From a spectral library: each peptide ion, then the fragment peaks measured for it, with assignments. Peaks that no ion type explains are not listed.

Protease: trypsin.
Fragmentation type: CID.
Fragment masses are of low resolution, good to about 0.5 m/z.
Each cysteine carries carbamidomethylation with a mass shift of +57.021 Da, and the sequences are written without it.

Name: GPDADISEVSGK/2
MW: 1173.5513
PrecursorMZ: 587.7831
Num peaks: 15
291.11 3 y3
438.20 4 b5-H2O
456.19 5 b5
519.22 3 y5
569.38 27 b6
578.74 100 parent-H2O++
606.29 16 y6
607.32 4 y6 isotope
656.20 3 b7
719.36 8 y7
834.40 13 y8
835.46 3 y8 isotope
884.31 6 b9
905.42 6 y9
1020.47 5 y10
Conf.: 0.99